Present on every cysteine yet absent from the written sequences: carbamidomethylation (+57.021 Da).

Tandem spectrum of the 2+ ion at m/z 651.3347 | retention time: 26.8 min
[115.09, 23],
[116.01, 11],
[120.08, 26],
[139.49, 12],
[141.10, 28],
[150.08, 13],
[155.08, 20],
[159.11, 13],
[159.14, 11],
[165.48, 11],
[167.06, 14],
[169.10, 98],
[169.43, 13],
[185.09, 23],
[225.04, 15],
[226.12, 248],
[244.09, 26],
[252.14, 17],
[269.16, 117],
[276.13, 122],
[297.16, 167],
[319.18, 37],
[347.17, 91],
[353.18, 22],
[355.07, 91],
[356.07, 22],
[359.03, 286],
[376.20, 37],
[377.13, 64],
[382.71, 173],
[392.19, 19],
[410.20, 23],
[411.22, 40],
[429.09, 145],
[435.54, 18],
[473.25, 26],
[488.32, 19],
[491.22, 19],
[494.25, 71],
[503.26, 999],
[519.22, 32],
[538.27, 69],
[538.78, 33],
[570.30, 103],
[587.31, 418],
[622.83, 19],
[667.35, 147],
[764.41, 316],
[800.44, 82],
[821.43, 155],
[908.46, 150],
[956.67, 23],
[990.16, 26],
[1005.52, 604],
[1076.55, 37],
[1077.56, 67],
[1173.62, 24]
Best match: GAPAPSGPPPPGSGR (99%)
Chemical formula: C56H88N18O18
Monoisotopic mass: 1300.6524 Da
Precursor error: +1.9 ppm
Intensity explained: 76%
Bonds covered: 12 of 14
Protein's organism: Homo sapiens
Neutral mass: 1300.655 Da
Order not shown by the fragments: S13-R15
Labelled peaks:
ion	m/z
AP-28 internal	141.10
GP internal	155.08
AP internal	169.10
PS internal	185.09
b3	226.12
GPP internal	252.14
a4	269.16
b4	297.16
y3	319.18
y4	376.20
y8^2	382.71
PAPSG internal	410.20
y9^2	411.22
y5	473.25
y11-18^2	494.25
y11^2	503.26
b7	538.27
y12^2	538.78
y6	570.30
y13^2	587.31
y14^2	622.83
y7	667.35
y8	764.41
y9	821.43
y10	908.46
y11	1005.52
y12	1076.55
y13	1173.62

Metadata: Species: Homo sapiens. Fragmentation type: HCD.